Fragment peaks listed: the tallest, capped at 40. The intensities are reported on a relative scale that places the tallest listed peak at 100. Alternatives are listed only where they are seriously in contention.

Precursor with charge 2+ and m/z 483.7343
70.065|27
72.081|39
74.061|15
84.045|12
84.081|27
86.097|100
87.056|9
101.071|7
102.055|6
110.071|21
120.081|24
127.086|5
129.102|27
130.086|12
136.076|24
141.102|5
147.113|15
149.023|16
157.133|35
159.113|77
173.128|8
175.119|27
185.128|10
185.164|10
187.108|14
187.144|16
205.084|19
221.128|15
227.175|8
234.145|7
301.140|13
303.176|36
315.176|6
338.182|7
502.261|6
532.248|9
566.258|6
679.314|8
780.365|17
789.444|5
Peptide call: SVTFNDQR
Probability correct: 99%
Modified residues: none; Mass error: -2.7 ppm; Explained intensity: 39%; Protein: SHSP domain-containing protein (A0A5K4F2Q3); Stretches of unproven order: S1-V2, N5-D6
Peak identities:
72.081 → immonium V
74.061 → immonium T
84.045 → immonium Q-NH3
87.056 → immonium N
101.071 → immonium Q
120.081 → immonium F
159.113 → a2
175.119 → y1
187.108 → b2
303.176 → y2
532.248 → y4
679.314 → y5
780.365 → y6

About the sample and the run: Taxonomy: Schistosoma mansoni. Digestion was done with trypsin.